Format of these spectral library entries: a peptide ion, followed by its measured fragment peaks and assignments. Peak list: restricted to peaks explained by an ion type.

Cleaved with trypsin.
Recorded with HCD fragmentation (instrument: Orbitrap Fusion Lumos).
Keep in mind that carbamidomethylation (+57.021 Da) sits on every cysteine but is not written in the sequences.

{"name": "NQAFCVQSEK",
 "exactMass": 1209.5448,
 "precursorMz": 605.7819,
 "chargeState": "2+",
 "peaks": [[129.10, 6, "y1-H2O"], [147.11, 10, "y1"], [226.08, 24, "b2-NH3"], [243.11, 44, "b2"], [297.12, 6, "b3-NH3"], [314.15, 19, "b3"], [363.19, 15, "y3"], [491.25, 8, "y4"], [539.75, 8, "y9-H2O(2+)"], [590.32, 12, "y5"], [750.34, 29, "y6"], [897.42, 68, "y7"], [968.45, 100, "y8"], [1079.49, 6, "y9-NH3"]]}
How sure: 99%

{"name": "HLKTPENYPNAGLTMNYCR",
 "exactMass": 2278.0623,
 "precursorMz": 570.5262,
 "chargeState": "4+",
 "peaks": [[136.08, 16, "imm. Y"], [175.12, 8, "y1"], [205.10, 14, "int TM-CO"], [212.10, 13, "int PN"], [233.10, 8, "int TM"], [251.15, 13, "b2"], [335.15, 13, "y2"], [483.74, 11, "b8-NH3(2+)"], [492.25, 21, "b8(2+)"], [498.22, 30, "y3"], [512.93, 10, "b14(3+)"], [513.27, 14, "b14(3+)+i"], [566.02, 9, "p-H2O(4+)"], [566.27, 12, "p-NH3(4+)"], [595.23, 10, "y4-NH3"], [597.80, 39, "b10(2+)"], [612.26, 100, "y4"], [633.32, 11, "b11(2+)"], [639.80, 9, "y11-H2O(2+)"], [652.83, 7, "b12-H2O(2+)"], [653.32, 22, "b12-NH3(2+)"], [661.83, 61, "b12(2+)"], [709.86, 8, "b13-NH3(2+)"], [718.37, 19, "b13(2+)"], [718.88, 21, "b13(2+)+i"], [743.30, 66, "y5"], [759.89, 10, "b14-H2O(2+)"], [760.40, 17, "b14-H2O(2+)+i"], [827.33, 10, "y6-NH3"], [844.35, 68, "y6"], [983.50, 13, "b8"]]}
How sure: 99%

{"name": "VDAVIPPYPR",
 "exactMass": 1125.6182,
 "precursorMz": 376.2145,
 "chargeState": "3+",
 "peaks": [[136.08, 50, "imm. Y"], [175.12, 45, "y1"], [255.15, 17, "y2-NH3"], [266.65, 14, "y4(2+)"], [272.17, 21, "y2"], [286.14, 47, "b3"], [532.29, 100, "y4"], [629.35, 25, "y5"]]}
How sure: 98%

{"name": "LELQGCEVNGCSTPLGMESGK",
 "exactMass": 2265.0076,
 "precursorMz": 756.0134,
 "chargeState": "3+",
 "peaks": [[133.04, 4, "imm. C(cam)"], [215.14, 10, "a2"], [242.15, 6, "int LQ"], [243.13, 24, "b2"], [291.17, 7, "y3"], [347.10, 4, "int GCE"], [356.22, 9, "b3"], [409.71, 28, "y8(2+)"], [420.21, 7, "y4"], [460.23, 5, "y9(2+)"], [551.26, 6, "y5"], [608.27, 20, "y6"], [721.36, 10, "y7"], [818.41, 100, "y8"], [830.37, 11, "b7"], [919.46, 15, "y9"], [929.45, 11, "b8"], [1006.49, 24, "y10"], [1043.49, 5, "b9"], [1100.50, 7, "b10"], [1166.52, 5, "y11"], [1223.55, 8, "y12"], [1337.59, 5, "y13"]]}
How sure: 99%

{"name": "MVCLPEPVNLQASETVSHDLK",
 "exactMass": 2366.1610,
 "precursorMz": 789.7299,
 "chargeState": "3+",
 "peaks": [[133.04, 5, "imm. C(cam)"], [203.12, 17, "a2"], [227.10, 5, "int PE"], [231.12, 8, "b2"], [246.13, 11, "int CL-CO"], [260.20, 5, "y2"], [274.12, 5, "int CL"], [391.15, 33, "b3"], [504.23, 4, "b4"], [599.32, 4, "y5"], [799.43, 4, "y7"], [819.43, 38, "y15(2+)"], [883.95, 5, "y16(2+)"], [932.48, 100, "y17(2+)"], [989.03, 14, "y18(2+)"], [1015.51, 6, "y9"], [1069.04, 8, "y19(2+)"], [1086.55, 9, "y10"], [1214.60, 6, "y11"], [1327.69, 4, "y12"], [1441.74, 6, "y13"]]}
How sure: 99%